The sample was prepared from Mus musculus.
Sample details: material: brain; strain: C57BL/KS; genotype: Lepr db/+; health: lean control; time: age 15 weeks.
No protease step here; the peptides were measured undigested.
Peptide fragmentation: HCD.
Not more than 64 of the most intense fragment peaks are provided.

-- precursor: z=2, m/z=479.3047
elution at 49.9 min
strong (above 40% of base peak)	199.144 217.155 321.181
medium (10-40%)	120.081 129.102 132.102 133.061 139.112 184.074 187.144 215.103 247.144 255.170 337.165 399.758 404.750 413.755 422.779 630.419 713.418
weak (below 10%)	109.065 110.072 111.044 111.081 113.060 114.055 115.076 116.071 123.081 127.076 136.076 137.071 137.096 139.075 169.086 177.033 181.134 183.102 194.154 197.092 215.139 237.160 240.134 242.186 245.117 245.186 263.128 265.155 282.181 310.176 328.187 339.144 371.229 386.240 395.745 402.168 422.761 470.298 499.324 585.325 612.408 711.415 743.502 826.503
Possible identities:
1. (+42.01)-ATLKEKLI, 0.99
Theoretical neutral mass: 956.5906 Da
Matched intensity: 25%
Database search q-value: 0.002
Protein's organism: Mus musculus
Measured neutral mass: 956.595 Da
Fragment assignments: y1 (132.102); y5 (630.419); b2 (215.103); b7-18^2 (404.750); b7^2 (413.755); y7^2 (422.779); b6 (713.418); y2 (245.186); b5 (585.325); int LKEK (499.324); prec-18^2 (470.298); b1 (114.055); b7 (826.503); b3-18 (310.176); b3 (328.187); y5-18 (612.408); int KEK (386.240); y6 (743.502); int LKE (371.229); b2-18 (197.092)